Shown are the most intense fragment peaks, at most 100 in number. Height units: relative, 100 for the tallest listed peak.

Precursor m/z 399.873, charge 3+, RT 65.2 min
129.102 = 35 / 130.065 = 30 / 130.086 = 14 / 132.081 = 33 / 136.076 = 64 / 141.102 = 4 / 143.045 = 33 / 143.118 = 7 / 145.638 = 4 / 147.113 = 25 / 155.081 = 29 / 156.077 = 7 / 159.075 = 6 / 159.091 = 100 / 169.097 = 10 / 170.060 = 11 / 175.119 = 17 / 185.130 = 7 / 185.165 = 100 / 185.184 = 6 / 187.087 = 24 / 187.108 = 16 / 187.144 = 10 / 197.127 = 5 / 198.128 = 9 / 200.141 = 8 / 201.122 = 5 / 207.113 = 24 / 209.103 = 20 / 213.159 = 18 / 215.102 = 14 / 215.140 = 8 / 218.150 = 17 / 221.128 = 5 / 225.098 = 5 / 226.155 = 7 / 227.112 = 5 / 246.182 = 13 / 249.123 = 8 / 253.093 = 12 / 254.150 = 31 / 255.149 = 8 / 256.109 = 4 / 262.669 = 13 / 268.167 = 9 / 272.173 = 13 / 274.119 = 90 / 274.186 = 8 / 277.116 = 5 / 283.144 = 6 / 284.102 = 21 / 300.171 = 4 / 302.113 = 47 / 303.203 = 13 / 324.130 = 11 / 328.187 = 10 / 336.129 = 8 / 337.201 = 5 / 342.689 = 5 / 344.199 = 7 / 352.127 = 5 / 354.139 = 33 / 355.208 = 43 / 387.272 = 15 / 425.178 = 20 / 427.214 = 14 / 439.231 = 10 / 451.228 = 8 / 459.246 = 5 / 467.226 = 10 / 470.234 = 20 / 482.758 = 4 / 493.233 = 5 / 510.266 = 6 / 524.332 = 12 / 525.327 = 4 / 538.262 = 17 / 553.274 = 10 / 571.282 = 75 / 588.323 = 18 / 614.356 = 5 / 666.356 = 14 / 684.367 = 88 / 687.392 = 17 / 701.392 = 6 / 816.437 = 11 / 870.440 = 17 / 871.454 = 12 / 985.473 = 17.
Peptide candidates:
1) AYFEYHLVR [90%]
PTMs: none; Molecular formula: C58H80N14O14; Theoretical neutral mass: 1196.5978 Da; Backbone bonds with an ion: 6 of 8; Taxon: Cupriavidus metallidurans; Neutral mass: 1196.597 Da; Residues whose order the peaks leave open: A1-F3
Annotation: 136.076 (imm Y), 175.119 (y1), 207.113 (a2), 262.669 (y4 2+), 274.186 (y2), 344.199 (y5 2+), 387.272 (y3), 524.332 (y4), 687.392 (y5), 816.437 (y6)
Looks chimeric with: IVDWLTDHAK [z=3] - 147.113 (y1), 213.159 (b2), 218.150 (y2), 328.187 (b3), 355.208 (y3), 470.234 (y4), 571.282 (y5), 684.367 (y6), 985.473 (y8)

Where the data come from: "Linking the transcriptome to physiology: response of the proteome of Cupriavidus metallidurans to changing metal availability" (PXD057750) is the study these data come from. The biological source of the sample is Cupriavidus metallidurans CH34. Sample details: medium: Tris-buffered mineral salt medium with sodium gluconate. Proteins were subjected to digestion with trypsin. The instrument was Orbitrap Exploris 480, and the fragmentation method was HCD.